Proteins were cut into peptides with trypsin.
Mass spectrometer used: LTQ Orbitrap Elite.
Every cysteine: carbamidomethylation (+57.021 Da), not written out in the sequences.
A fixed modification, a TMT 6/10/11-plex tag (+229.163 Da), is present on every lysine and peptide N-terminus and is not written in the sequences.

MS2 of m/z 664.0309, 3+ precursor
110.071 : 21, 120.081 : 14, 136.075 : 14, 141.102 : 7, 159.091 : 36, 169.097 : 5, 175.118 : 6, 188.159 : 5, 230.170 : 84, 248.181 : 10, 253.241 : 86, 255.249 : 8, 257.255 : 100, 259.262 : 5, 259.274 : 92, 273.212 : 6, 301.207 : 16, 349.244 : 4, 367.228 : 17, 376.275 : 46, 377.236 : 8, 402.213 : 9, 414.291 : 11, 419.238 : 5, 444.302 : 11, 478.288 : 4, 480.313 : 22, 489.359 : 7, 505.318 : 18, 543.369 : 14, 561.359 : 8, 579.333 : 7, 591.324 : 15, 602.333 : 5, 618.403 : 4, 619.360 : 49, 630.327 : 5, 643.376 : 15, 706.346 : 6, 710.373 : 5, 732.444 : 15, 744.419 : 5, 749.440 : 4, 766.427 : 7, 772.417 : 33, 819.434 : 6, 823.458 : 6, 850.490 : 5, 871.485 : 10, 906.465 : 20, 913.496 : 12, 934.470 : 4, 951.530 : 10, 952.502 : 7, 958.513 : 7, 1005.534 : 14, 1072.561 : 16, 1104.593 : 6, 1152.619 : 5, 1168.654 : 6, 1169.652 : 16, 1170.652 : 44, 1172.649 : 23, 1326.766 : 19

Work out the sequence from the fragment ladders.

At charge 3+, a precursor m/z of 664.0309 gives a neutral mass of 1989.071 Da.

y-ion series, C-terminus onward, starting at 19.018 (water plus a proton):
y1 376.275: +357.257 = K(+229.16)
y2 505.318: +129.043 = E
y3 619.360: +114.042 = N
y4 732.444: +113.084 = L/I
The whole peptide (MH+) lies 1257.63 above the last y ion, matching a gap of unknown composition

b ions, from the N-terminus, starting at a proton (1.007):
b1 367.228: +366.221 = H with the terminal +229.16
b2 480.313: +113.085 = L/I
b3 643.376: +163.063 = Y
b4 772.417: +129.041 = E
b5 871.485: +99.068 = V
b6 958.513: +87.028 = S
b7 1072.561: +114.048 = N

From b 1072.561, y 732.444 and the neutral mass: 186.08 = W

Match = HLYEVSNWINEK, mass (calc.) = 1989.073 Da. Telling L from I takes more than these masses.

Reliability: confident
Assignments:
376.275,y1
505.318,y2
619.360,y3
732.444,y4
367.228,b1
480.313,b2
643.376,b3
772.417,b4
871.485,b5
958.513,b6
1072.561,b7
602.333,y3-NH3
744.419,a4
110.071,immonium H
136.075,immonium Y
159.091,immonium W
230.170,tag ion
Probably co-isolated: FTTMLEK (2+, m/z 664.39): b2 478.288, b3 579.333, y3 618.403, b4 710.373, y4 749.440, b5 823.458, y5 850.490, y6 951.530, b6 952.502